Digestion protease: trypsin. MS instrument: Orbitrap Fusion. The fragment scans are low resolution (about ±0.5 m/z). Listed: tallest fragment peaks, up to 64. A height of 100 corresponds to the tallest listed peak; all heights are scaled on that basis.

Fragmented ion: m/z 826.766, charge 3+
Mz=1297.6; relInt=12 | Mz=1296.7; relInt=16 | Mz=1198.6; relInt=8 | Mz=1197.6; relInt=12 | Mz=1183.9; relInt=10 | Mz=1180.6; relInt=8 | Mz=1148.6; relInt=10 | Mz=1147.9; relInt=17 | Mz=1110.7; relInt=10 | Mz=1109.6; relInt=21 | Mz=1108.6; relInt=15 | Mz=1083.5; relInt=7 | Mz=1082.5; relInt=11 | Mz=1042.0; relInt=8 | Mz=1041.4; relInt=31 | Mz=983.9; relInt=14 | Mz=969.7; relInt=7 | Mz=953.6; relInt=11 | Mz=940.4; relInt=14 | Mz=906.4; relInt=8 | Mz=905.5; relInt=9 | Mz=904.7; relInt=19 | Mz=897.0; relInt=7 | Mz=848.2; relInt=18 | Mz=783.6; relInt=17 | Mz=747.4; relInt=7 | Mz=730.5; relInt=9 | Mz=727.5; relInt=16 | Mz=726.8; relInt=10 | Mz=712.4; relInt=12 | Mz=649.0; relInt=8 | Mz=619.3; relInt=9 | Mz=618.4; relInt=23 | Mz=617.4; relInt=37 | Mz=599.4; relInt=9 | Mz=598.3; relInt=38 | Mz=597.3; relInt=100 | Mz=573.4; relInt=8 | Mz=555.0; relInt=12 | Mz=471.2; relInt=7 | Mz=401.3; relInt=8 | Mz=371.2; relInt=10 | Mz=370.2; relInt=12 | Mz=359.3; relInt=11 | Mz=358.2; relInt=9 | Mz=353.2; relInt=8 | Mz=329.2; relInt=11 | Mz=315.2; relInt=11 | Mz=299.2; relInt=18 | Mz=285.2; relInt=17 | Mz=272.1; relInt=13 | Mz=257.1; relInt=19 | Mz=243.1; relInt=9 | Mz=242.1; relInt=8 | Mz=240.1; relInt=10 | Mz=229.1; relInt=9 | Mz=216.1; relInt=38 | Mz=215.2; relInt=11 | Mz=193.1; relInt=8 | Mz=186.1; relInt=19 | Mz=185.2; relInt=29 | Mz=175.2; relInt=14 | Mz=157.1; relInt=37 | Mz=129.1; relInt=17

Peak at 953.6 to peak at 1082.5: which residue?
Observed difference: 128.9. Matching residue: glutamate (E). Residue mass: 129.0.

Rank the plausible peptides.
IAGGVDSAIEIGVVDEKIDPSHTR
Match probability: 0.99

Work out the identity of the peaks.
157.1,a2+ or y1-H2O+
175.2,y1+
185.2,b2+
242.1,b3+
299.2,b4+
597.3,y5+
598.3,y5+ isotope
649.0,y11++
712.4,y6+
783.6,y14++
848.2,y15++
904.7,y16++
940.4,y17++
953.6,y8+
983.9,y18++
1041.4,y19++
1082.5,y9+
1147.9,y22++
1180.6,y10-NH3+
1197.6,y10+
1198.6,y10+ isotope
1296.7,y11+
1297.6,y11+ isotope

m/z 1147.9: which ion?
Identity of m/z 1147.9: y22++ - the last 22 residues (GGVDSAIEIGVVDEKIDPSHTR), charge 2+.

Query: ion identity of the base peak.
The peak at m/z 597.3 is assigned to y5+, which represents the last 5 residues (PSHTR), charge 1+.

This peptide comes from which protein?
Propionyl-CoA carboxylase beta chain (MSMEG_4329, A0R0B6), residues 429 to 452.

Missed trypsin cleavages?
1 (after K17).